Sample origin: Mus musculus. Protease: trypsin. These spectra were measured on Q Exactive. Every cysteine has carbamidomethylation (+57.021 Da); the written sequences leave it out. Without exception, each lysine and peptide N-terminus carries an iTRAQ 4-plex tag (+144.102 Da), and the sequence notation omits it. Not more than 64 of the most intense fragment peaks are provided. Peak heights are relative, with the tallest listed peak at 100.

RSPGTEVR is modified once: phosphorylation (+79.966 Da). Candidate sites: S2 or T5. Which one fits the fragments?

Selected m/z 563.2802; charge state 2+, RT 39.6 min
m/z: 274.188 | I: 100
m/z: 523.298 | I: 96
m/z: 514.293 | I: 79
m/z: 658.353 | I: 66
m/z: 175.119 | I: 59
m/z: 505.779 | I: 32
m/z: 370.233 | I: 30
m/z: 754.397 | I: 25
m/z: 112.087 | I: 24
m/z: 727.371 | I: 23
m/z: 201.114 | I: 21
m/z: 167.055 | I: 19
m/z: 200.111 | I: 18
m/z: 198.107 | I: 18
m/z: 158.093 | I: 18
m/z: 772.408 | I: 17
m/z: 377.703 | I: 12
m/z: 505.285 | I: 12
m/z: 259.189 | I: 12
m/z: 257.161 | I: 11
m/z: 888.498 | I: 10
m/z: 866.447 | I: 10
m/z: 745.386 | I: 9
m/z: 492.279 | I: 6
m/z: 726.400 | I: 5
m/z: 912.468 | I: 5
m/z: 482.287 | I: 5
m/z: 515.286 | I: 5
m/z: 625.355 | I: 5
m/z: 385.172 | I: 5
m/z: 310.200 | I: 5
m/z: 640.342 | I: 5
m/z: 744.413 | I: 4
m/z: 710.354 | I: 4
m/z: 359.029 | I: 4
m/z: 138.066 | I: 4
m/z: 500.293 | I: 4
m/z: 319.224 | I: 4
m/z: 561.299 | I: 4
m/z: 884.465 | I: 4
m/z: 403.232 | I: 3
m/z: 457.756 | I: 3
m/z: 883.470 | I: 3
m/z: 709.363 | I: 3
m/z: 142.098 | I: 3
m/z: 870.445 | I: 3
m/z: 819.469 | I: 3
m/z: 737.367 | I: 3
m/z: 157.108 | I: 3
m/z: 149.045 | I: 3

It is on S2, making the peptide RS[Phospho]PGTEVR. Evidence: y5 at 561.299 and y6 at 658.353. Fits S2. Does not fit T5.

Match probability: 0.99
Fragment annotation:
112.087	R-NH3 immonium
157.108	y1-H2O
158.093	y1-NH3
175.119	y1
257.161	y2-NH3
274.188	y2
370.233	b2-H3PO4
377.703	b6-H3PO4++
385.172	internal PGTE
403.232	y3
514.293	precursor-H3PO4++
561.299	y5
625.355	b5-H3PO4
640.342	y6-H2O
658.353	y6
727.371	y7-H3PO4
754.397	b6-H3PO4